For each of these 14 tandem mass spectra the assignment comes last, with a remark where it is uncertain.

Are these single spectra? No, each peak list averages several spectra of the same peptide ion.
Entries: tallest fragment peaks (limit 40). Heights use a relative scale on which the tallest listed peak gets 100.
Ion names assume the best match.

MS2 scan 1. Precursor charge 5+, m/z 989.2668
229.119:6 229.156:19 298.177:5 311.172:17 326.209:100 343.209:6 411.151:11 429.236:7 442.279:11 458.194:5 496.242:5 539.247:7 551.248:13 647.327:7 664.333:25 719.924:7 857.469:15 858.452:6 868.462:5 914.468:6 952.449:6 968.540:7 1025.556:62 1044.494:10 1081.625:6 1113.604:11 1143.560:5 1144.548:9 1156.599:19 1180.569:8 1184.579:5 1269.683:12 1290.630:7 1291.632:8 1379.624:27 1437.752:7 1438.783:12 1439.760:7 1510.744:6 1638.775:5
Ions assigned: 411.151 b4, 429.236 y7²⁺, 647.327 y5, 857.469 y7, 914.468 y16²⁺, 952.449 b18²⁺, 1025.556 y9, 1156.599 y10, 1269.683 y11, 1379.624 b13
Rank 1: Q[Gln->pyro-Glu]SPDINQGVDRADPLEQGAGDQGLMFGYATNETDVLMPAPITYAHR
Conf.: about even

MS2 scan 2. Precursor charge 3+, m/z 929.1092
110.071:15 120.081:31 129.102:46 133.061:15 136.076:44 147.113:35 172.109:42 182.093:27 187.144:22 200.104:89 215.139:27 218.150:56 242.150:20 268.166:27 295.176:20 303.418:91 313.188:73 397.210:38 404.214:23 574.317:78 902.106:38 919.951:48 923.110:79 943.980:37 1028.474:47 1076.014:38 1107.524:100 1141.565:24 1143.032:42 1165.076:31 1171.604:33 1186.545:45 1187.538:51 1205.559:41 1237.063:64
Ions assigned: 129.102 y1-H2O, 136.076 Y immonium, 147.113 y1, 172.109 a2, 182.093 b2-H2O, 187.144 int IT-CO, 200.104 b2, 215.139 int IT, 218.150 y2, 242.150 int GLA, 295.176 b3-H2O, 313.188 b3, 397.210 b4-NH3, 404.214 y4, 574.317 y6, 919.951 y17²⁺, 923.110 prec-H2O³⁺, 1028.474 y19²⁺, 1107.524 y21²⁺, 1143.032 y22²⁺, 1186.545 y23²⁺, 1237.063 y24²⁺
Rank 1: QAITSAGTGC[Carbamidomethyl]M[Oxidation]AALDAERYLDGLADAK
Conf.: highly likely
Monoisotopic mass: 2784.3058 Da; Protein's organism: Escherichia coli

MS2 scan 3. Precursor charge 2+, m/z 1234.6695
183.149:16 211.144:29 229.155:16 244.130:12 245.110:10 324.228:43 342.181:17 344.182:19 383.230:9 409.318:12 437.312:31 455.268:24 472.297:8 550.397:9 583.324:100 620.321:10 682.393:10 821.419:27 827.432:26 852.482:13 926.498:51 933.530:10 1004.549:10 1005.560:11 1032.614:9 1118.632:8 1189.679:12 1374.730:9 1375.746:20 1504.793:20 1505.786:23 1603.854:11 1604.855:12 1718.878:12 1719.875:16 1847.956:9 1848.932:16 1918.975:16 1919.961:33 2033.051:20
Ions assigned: 183.149 a2, 211.144 b2, 324.228 b3, 409.318 a4, 437.312 b4, 550.397 b5, 1005.560 y9, 1118.632 y10, 1189.679 y11, 1375.746 y13, 1504.793 y14, 1505.786 y14 iso1, 1603.854 y15, 1604.855 y15 iso1, 1718.878 y16, 1719.875 y16 iso1, 1847.956 y17, 1848.932 y17 iso1, 1918.975 y18, 1919.961 y18 iso1
Rank 1: PLLIIAEDVEGEALATLVVN[Deamidated]TMR
Conf.: almost certain
Monoisotopic mass: 2467.3244 Da; Protein's organism: Escherichia coli

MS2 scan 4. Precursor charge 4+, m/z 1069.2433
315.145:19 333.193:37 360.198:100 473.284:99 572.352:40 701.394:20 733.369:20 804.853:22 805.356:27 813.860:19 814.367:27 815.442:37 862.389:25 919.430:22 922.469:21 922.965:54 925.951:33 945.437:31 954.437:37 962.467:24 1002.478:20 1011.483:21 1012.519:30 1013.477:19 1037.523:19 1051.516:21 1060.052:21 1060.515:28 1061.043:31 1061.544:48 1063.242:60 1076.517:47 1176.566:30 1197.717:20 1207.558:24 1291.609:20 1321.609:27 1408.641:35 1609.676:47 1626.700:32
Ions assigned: 315.145 int WQ, 360.198 y3, 473.284 y4, 572.352 y5, 701.394 y6, 804.853 b15-H2O²⁺, 805.356 b15-NH3²⁺, 813.860 b15²⁺, 814.367 b15²⁺ iso1, 815.442 y7, 862.389 b16²⁺, 945.437 y8-NH3, 954.437 b18²⁺, 962.467 y8, 1002.478 b19-NH3²⁺, 1012.519 y9-CH4SO, 1076.517 y9, 1207.558 y10, 1321.609 y11, 1408.641 y12, 1609.676 b15-NH3, 1626.700 b15
Rank 1: QAADEVLAGQHDDEFPLAIWQTGSGTQSNMNM[Oxidation]NEVLANR
Conf.: highly likely
Monoisotopic mass: 4272.9440 Da; Protein's organism: Escherichia coli

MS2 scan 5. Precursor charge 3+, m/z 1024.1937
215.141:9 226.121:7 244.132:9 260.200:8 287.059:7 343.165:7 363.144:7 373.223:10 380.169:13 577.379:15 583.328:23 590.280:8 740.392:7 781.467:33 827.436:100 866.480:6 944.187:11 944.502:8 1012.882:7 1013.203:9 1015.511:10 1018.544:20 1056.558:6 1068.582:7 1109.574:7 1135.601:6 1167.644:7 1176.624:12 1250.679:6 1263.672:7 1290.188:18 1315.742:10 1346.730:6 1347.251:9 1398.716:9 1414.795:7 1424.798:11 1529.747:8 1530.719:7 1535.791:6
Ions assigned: 260.200 y2, 363.144 b3, 577.379 y5, 590.280 b5, 944.502 b9, 1018.544 prec-NH3³⁺, 1535.791 prec²⁺
Rank 1: Q[Gln->pyro-Glu]NHINLGAIQVVVLDEADRM[Oxidation]YDLGFIK
Conf.: about even

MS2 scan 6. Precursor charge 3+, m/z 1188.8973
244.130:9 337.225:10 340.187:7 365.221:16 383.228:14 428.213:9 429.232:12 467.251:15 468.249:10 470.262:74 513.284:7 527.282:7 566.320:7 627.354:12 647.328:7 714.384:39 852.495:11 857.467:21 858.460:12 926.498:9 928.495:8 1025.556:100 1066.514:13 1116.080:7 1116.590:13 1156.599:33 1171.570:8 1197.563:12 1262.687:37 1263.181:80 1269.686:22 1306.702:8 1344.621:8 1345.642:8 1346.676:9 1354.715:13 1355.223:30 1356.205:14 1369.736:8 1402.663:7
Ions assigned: 340.187 b3, 383.228 int APIT, 428.213 int LEQG, 429.232 y7²⁺, 468.249 b4, 513.284 y9²⁺, 647.328 y5, 857.467 y7, 858.460 y7 iso1, 928.495 y8, 1025.556 y9, 1066.514 b11, 1156.599 y10, 1197.563 b12, 1269.686 y11, 1344.621 b13, 1345.642 b13 iso1
Rank 1: PLEQGAGDQGLMFGYATN[Deamidated]ETDVLMPAPITYAHR
Conf.: highly likely
Monoisotopic mass: 3563.6701 Da; Protein's organism: Escherichia coli

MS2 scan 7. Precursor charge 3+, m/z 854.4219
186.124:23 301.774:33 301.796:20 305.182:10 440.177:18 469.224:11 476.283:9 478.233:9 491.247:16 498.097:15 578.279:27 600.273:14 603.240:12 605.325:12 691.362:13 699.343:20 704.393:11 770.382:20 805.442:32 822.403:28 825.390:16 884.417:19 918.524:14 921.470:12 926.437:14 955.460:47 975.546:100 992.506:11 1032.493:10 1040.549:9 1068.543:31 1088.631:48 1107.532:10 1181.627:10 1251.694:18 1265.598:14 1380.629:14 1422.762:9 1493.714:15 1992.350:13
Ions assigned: 305.182 y3, 469.224 b10-H2O²⁺, 478.233 b10²⁺, 491.247 y5, 578.279 y6, 600.273 b6, 691.362 y7, 699.343 b7, 770.382 b8, 822.403 y8, 884.417 b9, 921.470 y9, 955.460 b10, 992.506 y10, 1040.549 a11, 1068.543 b11, 1107.532 y11, 1181.627 b12, 1265.598 y13, 1380.629 y14, 1493.714 y15
Rank 1: RAEAGDVANAILDGTDAVMLSGESAK
Conf.: almost certain
Monoisotopic mass: 2560.2439 Da; Protein's organism: Escherichia coli

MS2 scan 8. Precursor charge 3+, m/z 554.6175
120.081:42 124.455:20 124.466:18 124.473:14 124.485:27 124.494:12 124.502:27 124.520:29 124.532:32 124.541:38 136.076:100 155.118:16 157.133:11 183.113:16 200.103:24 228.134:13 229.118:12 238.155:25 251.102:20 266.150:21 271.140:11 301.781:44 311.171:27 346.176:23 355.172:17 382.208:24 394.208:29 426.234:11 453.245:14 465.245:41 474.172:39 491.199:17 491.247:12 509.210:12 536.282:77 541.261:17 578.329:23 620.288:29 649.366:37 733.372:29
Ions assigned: 120.081 F immonium, 426.234 b4, 491.247 y4, 541.261 b5, 620.288 y5, 733.372 y6
Rank 1: PSLQDFGALLEEQSK
Conf.: highly likely
Monoisotopic mass: 1660.8308 Da; Protein's organism: Escherichia coli

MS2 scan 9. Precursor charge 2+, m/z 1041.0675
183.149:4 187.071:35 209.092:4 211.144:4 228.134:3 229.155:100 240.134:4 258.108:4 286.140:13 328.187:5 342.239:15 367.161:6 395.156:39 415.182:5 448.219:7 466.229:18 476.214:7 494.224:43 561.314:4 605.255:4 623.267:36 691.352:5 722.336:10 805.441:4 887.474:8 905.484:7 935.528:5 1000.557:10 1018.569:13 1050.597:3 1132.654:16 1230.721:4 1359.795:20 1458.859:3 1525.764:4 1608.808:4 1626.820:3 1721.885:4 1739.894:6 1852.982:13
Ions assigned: 187.071 int GE, 209.092 b2, 211.144 y2-H2O, 228.134 int IGG, 229.155 y2, 286.140 int GEV, 328.187 int VEV, 342.239 y3, 367.161 a4, 395.156 b4, 415.182 int GEVE, 466.229 a5, 476.214 b5-H2O, 494.224 b5, 561.314 int PVIGGH, 605.255 b6-H2O, 623.267 b6, 722.336 b7, 1050.597 y11, 1359.795 y14, 1458.859 y15, 1525.764 b16, 1608.808 b17-H2O, 1626.820 b17, 1721.885 b18-H2O, 1739.894 b18, 1852.982 b19
Rank 1: Q[Gln->pyro-Glu]PGEVEVPVIGGHSGVTILPL
Conf.: almost certain
Monoisotopic mass: 2080.1205 Da; Protein's organism: Escherichia coli

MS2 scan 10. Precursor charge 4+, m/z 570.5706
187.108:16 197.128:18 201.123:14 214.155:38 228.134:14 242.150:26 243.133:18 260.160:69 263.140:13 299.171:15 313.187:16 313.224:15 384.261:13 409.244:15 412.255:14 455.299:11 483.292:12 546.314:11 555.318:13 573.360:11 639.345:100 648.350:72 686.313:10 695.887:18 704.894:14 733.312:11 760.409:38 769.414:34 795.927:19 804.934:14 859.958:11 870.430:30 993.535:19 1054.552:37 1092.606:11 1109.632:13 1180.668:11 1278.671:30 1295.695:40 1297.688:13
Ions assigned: 214.155 a2, 228.134 int GIG, 242.150 b2, 243.133 y2-NH3, 260.160 y2, 299.171 int AGIG, 313.187 b3, 409.244 b4-NH3, 412.255 y4-H2O, 546.314 b10-H2O²⁺, 555.318 b10²⁺, 639.345 b12-H2O²⁺, 648.350 b12²⁺, 695.887 b13-H2O²⁺, 704.894 b13²⁺, 760.409 b14-H2O²⁺, 769.414 b14²⁺, 795.927 b15-H2O²⁺, 804.934 b15²⁺, 859.958 b17-H2O²⁺, 993.535 b9-NH3, 1092.606 b10-NH3, 1109.632 b10, 1180.668 b11, 1278.671 b12-NH3, 1295.695 b12
Rank 1: QIALALRDEVADLEAAGIGIIQ
Conf.: highly likely
Monoisotopic mass: 2278.2533 Da; Protein's organism: Escherichia coli

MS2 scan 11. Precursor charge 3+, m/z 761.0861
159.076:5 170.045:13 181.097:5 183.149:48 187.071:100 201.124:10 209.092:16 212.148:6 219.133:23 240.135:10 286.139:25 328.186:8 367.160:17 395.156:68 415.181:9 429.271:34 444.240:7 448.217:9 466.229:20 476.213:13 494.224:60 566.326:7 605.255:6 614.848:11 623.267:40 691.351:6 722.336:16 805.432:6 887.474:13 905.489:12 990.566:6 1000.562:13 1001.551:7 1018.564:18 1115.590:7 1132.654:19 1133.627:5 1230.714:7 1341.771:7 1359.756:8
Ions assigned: 159.076 int GE-CO, 181.097 a2, 187.071 int GE, 201.124 y2-H2O, 209.092 b2, 219.133 y2, 286.139 int GEV, 328.186 int VEV, 367.160 a4, 395.156 b4, 415.181 int GEVE, 429.271 y4, 466.229 a5, 476.213 b5-H2O, 494.224 b5, 605.255 b6-H2O, 623.267 b6, 722.336 b7
Rank 1: Q[Gln->pyro-Glu]PGEVEVPVIGGHSGVTILPLLS
Conf.: highly likely
Monoisotopic mass: 2280.2365 Da; Protein's organism: Escherichia coli

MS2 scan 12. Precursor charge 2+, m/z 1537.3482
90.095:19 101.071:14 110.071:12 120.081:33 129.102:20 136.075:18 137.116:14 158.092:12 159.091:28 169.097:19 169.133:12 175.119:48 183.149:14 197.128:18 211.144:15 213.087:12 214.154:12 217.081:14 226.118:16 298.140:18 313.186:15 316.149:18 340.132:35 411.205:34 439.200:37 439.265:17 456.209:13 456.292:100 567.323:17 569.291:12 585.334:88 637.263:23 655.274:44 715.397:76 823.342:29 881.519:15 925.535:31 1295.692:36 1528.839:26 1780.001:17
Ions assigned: 101.071 a1, 158.092 y1-NH3, 169.097 int PA, 175.119 y1, 214.154 a2, 298.140 int EPA, 313.186 b3, 439.265 y4-NH3, 456.292 y4, 567.323 y5-H2O, 585.334 y5, 881.519 b8, 1295.692 b12, 1528.839 prec-NH3²⁺
Rank 1: QIALALRDEVADLEAAGIGIIQIDEPALR
Conf.: highly likely
Monoisotopic mass: 3072.6819 Da; Protein's organism: Escherichia coli

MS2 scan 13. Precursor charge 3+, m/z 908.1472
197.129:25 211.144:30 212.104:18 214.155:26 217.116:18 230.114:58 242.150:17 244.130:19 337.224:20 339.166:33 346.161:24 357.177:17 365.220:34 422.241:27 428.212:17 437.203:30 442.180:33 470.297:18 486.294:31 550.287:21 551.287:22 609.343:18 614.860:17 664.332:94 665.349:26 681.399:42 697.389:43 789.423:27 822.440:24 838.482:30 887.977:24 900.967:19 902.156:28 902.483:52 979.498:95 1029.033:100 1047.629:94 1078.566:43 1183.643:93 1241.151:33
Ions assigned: 211.144 int PL, 214.155 a2, 242.150 b2, 339.166 b3-H2O, 357.177 b3, 437.203 b4-NH3, 550.287 b5-NH3, 614.860 y11²⁺, 789.423 y21³⁺, 979.498 y17²⁺, 1029.033 y18²⁺, 1078.566 y19²⁺, 1183.643 y21²⁺, 1241.151 y22²⁺
Rank 1: QLDPLVVGQEHYDTARGVQSILQR
Conf.: highly likely
Monoisotopic mass: 2721.4198 Da; Protein's organism: Escherichia coli

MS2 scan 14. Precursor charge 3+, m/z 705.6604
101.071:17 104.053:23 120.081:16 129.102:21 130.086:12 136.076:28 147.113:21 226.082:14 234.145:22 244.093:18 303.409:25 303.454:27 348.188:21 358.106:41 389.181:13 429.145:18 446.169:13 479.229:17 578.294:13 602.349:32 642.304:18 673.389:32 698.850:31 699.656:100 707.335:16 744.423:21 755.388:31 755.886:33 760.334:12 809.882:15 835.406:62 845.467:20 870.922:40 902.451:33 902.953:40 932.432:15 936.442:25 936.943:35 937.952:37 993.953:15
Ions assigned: 101.071 a1, 104.053 M immonium, 129.102 y1-H2O, 130.086 y1-NH3, 136.076 Y immonium, 147.113 y1, 226.082 b2-H2O, 234.145 y2, 244.093 b2, 348.188 y3, 358.106 b3-NH3, 429.145 b4-NH3, 446.169 b4, 479.229 y4, 578.294 y5, 642.304 y10²⁺, 698.850 y11²⁺, 699.656 prec-H2O³⁺, 707.335 y6, 755.388 y12²⁺, 755.886 y12²⁺ iso1, 760.334 b12-H2O²⁺, 870.922 y14²⁺, 936.442 y15²⁺, 936.943 y15²⁺ iso1, 993.953 y16²⁺
Rank 1: QDMAC[Carbamidomethyl]LIREYQEVMNSK
Conf.: almost certain
Monoisotopic mass: 2113.9595 Da

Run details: The origin of the sample is Escherichia coli. The peptide ions were fragmented by HCD.